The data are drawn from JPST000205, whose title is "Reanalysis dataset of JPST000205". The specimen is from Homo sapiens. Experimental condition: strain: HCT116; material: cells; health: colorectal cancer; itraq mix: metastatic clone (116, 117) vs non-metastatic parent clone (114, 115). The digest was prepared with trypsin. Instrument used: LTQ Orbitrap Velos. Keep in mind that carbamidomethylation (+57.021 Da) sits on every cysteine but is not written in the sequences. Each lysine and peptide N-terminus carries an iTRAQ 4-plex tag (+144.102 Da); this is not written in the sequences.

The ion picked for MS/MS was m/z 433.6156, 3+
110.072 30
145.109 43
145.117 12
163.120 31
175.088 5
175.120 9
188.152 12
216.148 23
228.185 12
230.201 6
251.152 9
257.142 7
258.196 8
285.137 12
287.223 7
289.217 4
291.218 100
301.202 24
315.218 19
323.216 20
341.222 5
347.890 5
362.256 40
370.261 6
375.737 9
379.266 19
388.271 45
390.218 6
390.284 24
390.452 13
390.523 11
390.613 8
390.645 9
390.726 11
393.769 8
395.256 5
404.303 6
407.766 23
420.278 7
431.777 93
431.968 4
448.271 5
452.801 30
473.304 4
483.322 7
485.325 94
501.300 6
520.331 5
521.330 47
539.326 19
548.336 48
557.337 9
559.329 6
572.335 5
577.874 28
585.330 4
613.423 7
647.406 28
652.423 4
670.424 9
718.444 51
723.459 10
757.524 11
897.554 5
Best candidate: IHFKPPK
Reliability: confident, 99%
Competing matches: none close
PTMs: only the fixed ones
Elemental formula: C55[13C]9H103N14[15N]3O11
Calculated mass: 1297.8236 Da
Intensity explained: 37%
Cleavages seen: 6 of 6
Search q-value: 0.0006
Taxon: Homo sapiens
Stretches of unproven order: none
Matched peaks:
- y1, 291.218
- y3, 485.325
- y6++, 521.330
- y2, 388.271
- imm. H, 110.072
- y5++, 452.801
- b4++, 407.766
- y4++, 379.266
- y4, 757.524
- internal-HFK, 557.337
- b1, 258.196
- a1, 230.201
- y2-H2O, 370.261
- y6+++, 347.890
- b2, 395.256